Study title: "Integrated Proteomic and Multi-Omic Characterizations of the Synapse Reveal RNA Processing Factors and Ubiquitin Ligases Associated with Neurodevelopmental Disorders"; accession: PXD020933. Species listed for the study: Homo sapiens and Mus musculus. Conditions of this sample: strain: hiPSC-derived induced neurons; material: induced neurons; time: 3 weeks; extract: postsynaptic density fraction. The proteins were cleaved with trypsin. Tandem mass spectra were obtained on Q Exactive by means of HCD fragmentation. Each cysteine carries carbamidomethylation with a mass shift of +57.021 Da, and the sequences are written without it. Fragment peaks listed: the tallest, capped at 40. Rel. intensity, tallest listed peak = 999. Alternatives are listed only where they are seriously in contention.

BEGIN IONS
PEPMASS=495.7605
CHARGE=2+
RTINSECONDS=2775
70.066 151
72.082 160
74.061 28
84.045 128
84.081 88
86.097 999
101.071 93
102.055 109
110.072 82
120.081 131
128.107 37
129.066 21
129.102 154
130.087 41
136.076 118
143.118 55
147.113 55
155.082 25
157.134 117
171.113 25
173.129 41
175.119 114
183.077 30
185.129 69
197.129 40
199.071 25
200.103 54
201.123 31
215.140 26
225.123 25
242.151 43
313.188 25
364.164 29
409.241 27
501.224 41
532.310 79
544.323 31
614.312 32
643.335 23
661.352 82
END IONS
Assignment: TDLEIANSK
Estimated confidence: near certain
Modifications: none
Molecular formula: C41H71N11O17
Precursor error: +3.5 ppm
Backbone bonds with an ion: 4 of 8
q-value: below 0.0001
From protein: Phosphatidylinositol 4-phosphate 3-kinase C2 domain-containing subunit alpha (Pik3c2a, Q61194)
Location: 244-252
Taxon: Mus musculus
Precursor neutral mass: 989.506 Da
Fragment annotation: {"a1": 74.061, "imm. E-H2O": 84.045, "imm. K-NH3": 84.081, "imm. L/I": 86.097, "imm. E": 102.055, "y1-H2O": 129.102, "y1-NH3": 130.087, "y1": 147.113, "b2-H2O": 199.071, "y5": 532.310, "b6": 643.335, "y6": 661.352}
Further peaks fit a co-eluting peptide: IAQLQEALLHCGK/3 at m/z 494.27, with b2 185.129, b3 313.188, y3 364.164, y4 501.224, y5 614.312